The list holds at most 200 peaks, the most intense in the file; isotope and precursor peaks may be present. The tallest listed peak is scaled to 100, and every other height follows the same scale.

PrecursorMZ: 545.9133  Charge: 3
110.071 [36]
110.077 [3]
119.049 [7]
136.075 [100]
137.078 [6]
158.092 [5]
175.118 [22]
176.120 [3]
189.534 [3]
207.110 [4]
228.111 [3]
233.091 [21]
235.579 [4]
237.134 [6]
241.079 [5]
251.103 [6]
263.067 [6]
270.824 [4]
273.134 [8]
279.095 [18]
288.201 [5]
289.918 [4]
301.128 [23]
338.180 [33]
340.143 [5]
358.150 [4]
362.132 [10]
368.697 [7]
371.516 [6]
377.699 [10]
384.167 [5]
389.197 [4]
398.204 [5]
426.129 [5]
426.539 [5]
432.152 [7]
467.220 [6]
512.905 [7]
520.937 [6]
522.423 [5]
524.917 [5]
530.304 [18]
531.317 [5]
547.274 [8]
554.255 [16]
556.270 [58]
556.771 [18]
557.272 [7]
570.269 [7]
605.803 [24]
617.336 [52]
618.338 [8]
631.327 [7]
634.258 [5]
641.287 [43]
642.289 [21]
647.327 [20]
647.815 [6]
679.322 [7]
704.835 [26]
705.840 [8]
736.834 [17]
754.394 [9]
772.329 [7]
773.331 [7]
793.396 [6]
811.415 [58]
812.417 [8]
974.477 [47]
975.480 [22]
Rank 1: YDM[Oxidation]VHYGHSNQLR 99%
Theoretical neutral mass: 1634.7260 Da | Matched intensity: 70% | Bond coverage: 11 of 12 | Protein match: Ethanolamine-phosphate cytidylyltransferase (PCYT2, Q99447) | Residues: 31-43 | Residues the ladder does not order: N10-Q11
Annotated peaks:
110.071  imm(H)
136.075  imm(Y)
137.078  imm(Y) iso1
158.092  y1-NH3
175.118  y1
176.120  y1 iso1
237.134  VH internal
251.103  a2
263.067  DM[Oxidation] internal
273.134  HY-CO internal
279.095  b2
288.201  y2
301.128  HY internal
358.150  HYG internal
362.132  b3-CH4SO
368.697  y6-H2O++
377.699  y6++
384.167  M[Oxidation]VH internal
426.129  b3
530.304  y4
556.270  y9++
556.771  y9++ iso1
557.272  y9++ iso2
605.803  y10++
617.336  y5
618.338  y5 iso1
647.327  y11-CH4SO++
679.322  y11++
704.835  y12-CH4SO++
736.834  y12++
754.394  y6
793.396  y7-H2O
811.415  y7
812.417  y7 iso1
974.477  y8
975.480  y8 iso1

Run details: Source species: Homo sapiens. Fragmentation mode: HCD.